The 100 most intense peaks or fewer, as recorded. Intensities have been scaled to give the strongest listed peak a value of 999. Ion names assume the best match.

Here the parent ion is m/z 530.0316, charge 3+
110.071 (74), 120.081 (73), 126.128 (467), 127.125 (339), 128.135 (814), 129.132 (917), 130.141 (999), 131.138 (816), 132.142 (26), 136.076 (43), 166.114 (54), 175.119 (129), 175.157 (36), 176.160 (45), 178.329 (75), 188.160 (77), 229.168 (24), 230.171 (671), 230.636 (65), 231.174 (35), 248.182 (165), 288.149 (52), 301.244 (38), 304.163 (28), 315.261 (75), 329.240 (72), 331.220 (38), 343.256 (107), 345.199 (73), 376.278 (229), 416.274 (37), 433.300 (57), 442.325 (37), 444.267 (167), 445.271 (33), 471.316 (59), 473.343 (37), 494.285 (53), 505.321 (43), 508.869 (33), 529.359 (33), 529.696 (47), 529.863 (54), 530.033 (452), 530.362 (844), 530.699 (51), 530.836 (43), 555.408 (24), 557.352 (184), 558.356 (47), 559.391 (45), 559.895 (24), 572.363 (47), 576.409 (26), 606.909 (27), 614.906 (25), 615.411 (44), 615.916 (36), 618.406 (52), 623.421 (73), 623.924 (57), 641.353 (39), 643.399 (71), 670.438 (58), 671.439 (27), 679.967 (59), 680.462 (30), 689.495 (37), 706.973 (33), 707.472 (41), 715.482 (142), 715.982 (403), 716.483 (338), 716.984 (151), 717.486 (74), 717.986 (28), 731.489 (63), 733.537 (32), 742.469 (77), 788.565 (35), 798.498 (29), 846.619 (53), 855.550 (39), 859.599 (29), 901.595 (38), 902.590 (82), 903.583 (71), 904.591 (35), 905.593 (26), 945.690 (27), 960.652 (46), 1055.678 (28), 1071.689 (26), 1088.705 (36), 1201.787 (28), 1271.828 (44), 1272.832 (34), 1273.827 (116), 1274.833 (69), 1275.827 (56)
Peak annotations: 376.278 y1 +K(tmt), 733.537 y2 +K(tmt), 846.619 y3 +L, 945.690 y4 +V, 473.343 y4²⁺, 508.869 y5²⁺ +A, 559.391 y6²⁺ +T, 623.421 y7²⁺ +Q, 343.256 b1 +(tmt)-L, 471.316 b2 +Q, 572.363 b3 +T, 643.399 b4 +A, 742.469 b5 +V, 855.550 b6 +L, 606.909 b7²⁺ +K(tmt), 614.906 y7-NH3²⁺, 315.261 a1, 530.033 p³⁺, 230.171 tag ion, 126.128 reporter, 127.125 reporter, 128.135 reporter, 129.132 reporter, 130.141 reporter, 131.138 reporter, 132.142 reporter 13C, 231.174 tag ion 13C, 530.362 p³⁺ 13C, 530.699 p³⁺ 13C2, 559.895 y6²⁺ 13C, 623.924 y7²⁺ 13C
First choice: (tmt)-LQTAVLK(tmt)K(tmt) - almost certain
Mods: a TMT 6/10/11-plex tag on the N-terminus, a TMT 6/10/11-plex tag on K7 and a TMT 6/10/11-plex tag on K8
Formula: C65[13C]12H137N14[15N]3O17
Precursor mass error: +2.4 ppm
Matched intensity: 63%
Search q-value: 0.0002
Protein: Caldesmon (CALD1, Q05682)
Residues: 428-435
Protein's organism: Homo sapiens
Residues the ladder does not order: none

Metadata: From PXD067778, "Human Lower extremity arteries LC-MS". The sample material stems from Homo sapiens. The study screens proteins in lower extremity arteries from patients with type 2 diabetes and from non-diabetic controls to find therapeutic targets for diabetic vascular complications. Three diabetic and three control artery samples, obtained at amputation, were labelled with a 6-plex TMT and measured together in repeated injections. Recorded for this sample: material: lower extremity artery. For digestion, trypsin was used. Fragmentation was carried out by HCD, with TripleTOF 5600 as the instrument.